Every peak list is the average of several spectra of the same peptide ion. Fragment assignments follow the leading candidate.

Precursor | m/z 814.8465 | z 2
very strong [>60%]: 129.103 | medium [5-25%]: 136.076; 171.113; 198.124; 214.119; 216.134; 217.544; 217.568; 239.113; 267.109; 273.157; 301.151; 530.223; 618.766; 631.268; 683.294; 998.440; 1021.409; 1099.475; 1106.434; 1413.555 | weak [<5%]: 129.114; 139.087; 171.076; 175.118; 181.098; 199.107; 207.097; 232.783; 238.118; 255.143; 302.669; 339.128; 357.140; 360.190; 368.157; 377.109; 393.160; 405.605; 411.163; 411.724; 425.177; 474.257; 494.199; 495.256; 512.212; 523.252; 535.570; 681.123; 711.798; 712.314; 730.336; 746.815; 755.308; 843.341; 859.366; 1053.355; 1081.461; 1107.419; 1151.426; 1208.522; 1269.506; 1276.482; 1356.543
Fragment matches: y2 = 207.097; y4 = 393.160; y5 = 530.223; y6 = 631.268; y7 = 730.336; y8 = 859.366; y10 = 1106.434; y11 = 1269.506; y12 = 1356.543; y13 = 1413.555; b2 = 216.134; b3 = 273.157; b4 = 360.190; b5 = 523.252; b9 = 998.440; b10 = 1099.475; b11^2+ = 618.766; b12^2+ = 683.294; b13^2+ = 711.798; b14^2+ = 755.308; y5-H2O = 512.212; y7-H2O = 712.314; b2-H2O = 198.124; b2-NH3 = 199.107; b3-H2O = 255.143; b10-H2O = 1081.461; b14-NH3^2+ = 746.815; a5 = 495.256; internal TH = 239.113; internal HE = 267.109; internal THE = 368.157; internal SC(+57.02)E = 377.109; internal HEGS = 411.163; internal THEG = 425.177; Y immonium = 136.076; y10 13C = 1107.419
Putative IDs:
1. SKGSYSC(+57.02)EVTHEGST | 0.99
Modified residues: carbamidomethylation on C7 | Chemical formula: C65H101N19O28S | Theoretical neutral mass: 1627.6784 Da | Intensity explained: 50% | Residues whose order the peaks leave open: S1-K2, S6-C7

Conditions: Organism(s): Escherichia coli. Peptide fragmentation: HCD.